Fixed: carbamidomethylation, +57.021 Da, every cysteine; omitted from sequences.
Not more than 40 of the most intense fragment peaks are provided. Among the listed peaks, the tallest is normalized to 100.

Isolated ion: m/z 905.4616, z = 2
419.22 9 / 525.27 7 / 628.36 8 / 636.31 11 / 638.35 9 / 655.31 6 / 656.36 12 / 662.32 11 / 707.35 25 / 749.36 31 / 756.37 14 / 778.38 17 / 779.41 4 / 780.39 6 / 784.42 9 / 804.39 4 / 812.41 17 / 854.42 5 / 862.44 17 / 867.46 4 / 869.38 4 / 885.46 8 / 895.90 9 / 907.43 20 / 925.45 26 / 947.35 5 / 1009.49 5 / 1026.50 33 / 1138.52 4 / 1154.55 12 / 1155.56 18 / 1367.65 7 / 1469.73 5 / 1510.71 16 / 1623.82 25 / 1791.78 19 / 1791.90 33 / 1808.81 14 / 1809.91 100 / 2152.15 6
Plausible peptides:
* SVIEGGLQTFAASTCIR - 99%
Modified residues: only the fixed ones
Chemical formula: C77H128N22O26S
Precursor mass error: -0.2 ppm
Share of listed intensity explained: 61%
Backbone bonds with an ion: 8 of 16
Peak labels: 636.31 (y5); 707.35 (y6 +A); 778.38 (y7 +A); 925.45 (y8 +F); 1026.50 (y9 +T); 1154.55 (y10 +Q); 1510.71 (y14); 1623.82 (y15 +I); 812.41 (y15²⁺); 656.36 (b7); 784.42 (b8 +Q); 885.46 (b9 +T); 907.43 (y8-H2O); 1009.49 (y9-NH3); 525.27 (b6-H2O); 638.35 (b7-H2O); 867.46 (b9-H2O); 628.36 (a7); 1809.91 (parent)

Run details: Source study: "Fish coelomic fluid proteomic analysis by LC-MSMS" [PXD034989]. Cleavage enzyme: trypsin. Measurements were performed with timsTOF Pro as the instrument.